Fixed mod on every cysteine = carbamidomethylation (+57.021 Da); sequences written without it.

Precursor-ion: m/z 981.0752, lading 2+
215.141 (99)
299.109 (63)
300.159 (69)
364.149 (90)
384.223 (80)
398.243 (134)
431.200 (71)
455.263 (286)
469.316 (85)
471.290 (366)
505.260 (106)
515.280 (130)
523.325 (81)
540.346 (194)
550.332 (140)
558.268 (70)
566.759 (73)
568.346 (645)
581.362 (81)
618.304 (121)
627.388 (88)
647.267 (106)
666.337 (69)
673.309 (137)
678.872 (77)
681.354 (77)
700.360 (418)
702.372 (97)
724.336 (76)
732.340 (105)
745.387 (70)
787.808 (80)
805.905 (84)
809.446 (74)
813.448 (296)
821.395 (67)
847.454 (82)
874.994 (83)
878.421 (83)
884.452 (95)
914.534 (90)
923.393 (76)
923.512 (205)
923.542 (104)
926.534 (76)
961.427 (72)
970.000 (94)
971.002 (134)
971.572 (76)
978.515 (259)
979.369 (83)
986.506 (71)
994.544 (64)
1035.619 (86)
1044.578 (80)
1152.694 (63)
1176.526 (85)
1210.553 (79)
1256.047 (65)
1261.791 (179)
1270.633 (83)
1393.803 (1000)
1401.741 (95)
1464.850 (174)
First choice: VLGGGLAPGSLILIGGDPGIGK (probable)
Modified residues: none | Molecular formula: C89H153N23O26 | Calculated mass: 1960.1357 Da | Intensity explained: 46% | Cleavages seen: 9 of 21 | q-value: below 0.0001 | Observed mass: 1960.136 Da | Order taken from the database: V1-L2, P8-S10, G15-D17, P18-K22
Ion assignments:
b5: 384.223
y5: 471.290
a7: 540.346
b7-H2O: 550.332
b7: 568.346
internal-PGSLIL: 581.362
y8: 700.360
b10: 809.446
y9: 813.448
y20^2: 874.994
y10: 926.534
b12: 1035.619
y12: 1152.694
b14: 1261.791
y15: 1393.803
y16: 1464.850

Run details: Sample from Arabidopsis thaliana. Sample details: extract: IgG bead affinity purification, in-gel tryptic digest. Proteins were cut into peptides with trypsin. The mass spectrometer was maXis.